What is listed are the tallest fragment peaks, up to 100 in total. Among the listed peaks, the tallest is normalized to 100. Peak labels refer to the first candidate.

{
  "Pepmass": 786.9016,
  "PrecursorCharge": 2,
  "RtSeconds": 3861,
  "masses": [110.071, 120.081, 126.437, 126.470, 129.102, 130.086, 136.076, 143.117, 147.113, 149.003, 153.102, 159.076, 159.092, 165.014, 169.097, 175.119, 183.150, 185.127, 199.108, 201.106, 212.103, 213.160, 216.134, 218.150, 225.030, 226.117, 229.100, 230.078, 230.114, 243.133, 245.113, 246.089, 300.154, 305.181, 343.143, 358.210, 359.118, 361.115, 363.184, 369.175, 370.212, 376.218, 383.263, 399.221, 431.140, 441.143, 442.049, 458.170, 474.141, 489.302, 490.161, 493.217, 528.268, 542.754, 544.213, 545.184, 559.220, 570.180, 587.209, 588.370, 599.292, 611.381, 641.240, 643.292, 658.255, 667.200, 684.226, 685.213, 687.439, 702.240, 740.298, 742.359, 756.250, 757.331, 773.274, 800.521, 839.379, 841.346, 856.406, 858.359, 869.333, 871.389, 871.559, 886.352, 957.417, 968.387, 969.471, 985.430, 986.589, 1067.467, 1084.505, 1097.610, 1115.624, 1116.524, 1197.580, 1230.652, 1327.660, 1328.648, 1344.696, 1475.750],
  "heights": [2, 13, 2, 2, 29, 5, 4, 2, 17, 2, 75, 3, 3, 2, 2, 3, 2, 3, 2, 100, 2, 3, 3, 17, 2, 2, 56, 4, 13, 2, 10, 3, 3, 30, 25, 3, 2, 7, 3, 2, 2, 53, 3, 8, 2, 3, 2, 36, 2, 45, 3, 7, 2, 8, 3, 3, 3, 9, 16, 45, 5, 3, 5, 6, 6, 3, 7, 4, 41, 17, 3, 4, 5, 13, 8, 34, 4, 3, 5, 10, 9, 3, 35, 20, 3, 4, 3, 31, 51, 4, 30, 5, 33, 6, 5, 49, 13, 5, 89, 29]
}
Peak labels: y1+ (147.113), y2+ (218.150), y3+ (305.181), y4+ (376.218), y5+ (489.302), y6+ (588.370), y7+ (687.439), y8+ (800.521), y9+ (871.559), y10+ (986.589), y11+ (1115.624), y12+ (1230.652), y13+ (1344.696), y14+ (1475.750), b2+ (229.100), b3+ (343.143), b4+ (458.170), b5+ (587.209), b6+ (702.240), b7+ (773.274), b8+ (886.352), b9+ (985.430), b10+ (1084.505), b11+ (1197.580), y1-H2O+ (129.102), y1-NH3+ (130.086), y4-H2O+ (358.210), y11-H2O+ (1097.610), y13-NH3+ (1327.660), b4-NH3+ (441.143), b5-NH3+ (570.180), b6-H2O+ (684.226), b6-NH3+ (685.213), b7-NH3+ (756.250), b8-NH3+ (869.333), b10-NH3+ (1067.467), a2+ (201.106), a5+ (559.220), a8+ (858.359), int. AS (159.076), int. AL (185.127), int. ASA-H2O (212.103), int. LV (213.160), int. ND (230.078), int. ASA (230.114), int. MN (246.089), int. DAL (300.154), int. NDE (359.118), int. MND (361.115), int. ALVV (383.263), int. DALV (399.221), int. DEDA (431.140), int. MNDE (490.161)
Suggested sequence: PMNDEDALVVIASAK
Certainty: 99%
Calculated mass: 1571.7865 Da; Explained intensity: 81%; Source protein: Ubiquitin-activating enzyme E1 1 (SMACR_01774, A0A8S9A3E3); Protein positions: 328-342; Organism: Sordaria macrospora

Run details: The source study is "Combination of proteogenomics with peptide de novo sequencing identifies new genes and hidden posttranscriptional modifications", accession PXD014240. Sample species: Sordaria macrospora. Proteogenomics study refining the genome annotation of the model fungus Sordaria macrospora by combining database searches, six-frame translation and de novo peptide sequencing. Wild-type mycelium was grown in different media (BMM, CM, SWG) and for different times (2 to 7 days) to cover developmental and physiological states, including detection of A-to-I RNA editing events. The sample: strain: R19027 (wild type); genotype: wild type; genome: PRJNA391581; material: mycelium; time: 7 days; medium: BMM liquid medium; method: trypsin digestion, pH 8. Enzyme used for proteolysis: trypsin.